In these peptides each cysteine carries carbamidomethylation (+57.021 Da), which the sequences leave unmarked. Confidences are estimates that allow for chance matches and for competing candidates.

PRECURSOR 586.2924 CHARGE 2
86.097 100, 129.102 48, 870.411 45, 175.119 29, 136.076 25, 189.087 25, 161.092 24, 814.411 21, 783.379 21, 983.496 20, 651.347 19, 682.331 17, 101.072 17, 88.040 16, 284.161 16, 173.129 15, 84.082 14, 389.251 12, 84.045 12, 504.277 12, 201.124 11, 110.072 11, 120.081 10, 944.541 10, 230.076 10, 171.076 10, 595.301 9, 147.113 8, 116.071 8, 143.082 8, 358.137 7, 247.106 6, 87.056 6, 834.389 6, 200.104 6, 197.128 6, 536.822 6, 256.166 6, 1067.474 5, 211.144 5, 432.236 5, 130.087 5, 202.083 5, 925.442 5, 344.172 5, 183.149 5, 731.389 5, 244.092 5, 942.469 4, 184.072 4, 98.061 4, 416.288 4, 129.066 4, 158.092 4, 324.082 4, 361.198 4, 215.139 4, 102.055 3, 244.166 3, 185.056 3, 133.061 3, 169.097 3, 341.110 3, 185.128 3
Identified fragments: 175.12 is y1 +R, 361.20 is y2 +W, 432.24 is y3 +A, 595.30 is y4 +Y, 682.33 is y5 +S, 783.38 is y6 +T, 870.41 is y7 +S, 983.50 is y8 +L, 189.09 is b2 +TS, 158.09 is y1-NH3, 344.17 is y2-NH3, 171.08 is b2-H2O, 284.16 is b3-H2O, 161.09 is a2, 173.13 is int. SL-CO, 201.12 is int. SL, 86.10 is immonium L/I, 136.08 is immonium Y
Candidates:
1. TSLSTSYAWR | 0.99
Modified residues: none | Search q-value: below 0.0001 | Neutral mass: 1170.570 Da | Residues the ladder does not order: T1-S2
Likely interfering peptide: NDQYFDTLR [z=2] - 230.08 is b2, 358.14 is b3, 389.25 is y3, 504.28 is y4, 651.35 is y5, 814.41 is y6, 942.47 is y7

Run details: Organism of origin: Myxococcus xanthus DK 1622. The sample: strain: DK1622 derivative. Cleaved with trypsin. The spectra were recorded on Q Exactive.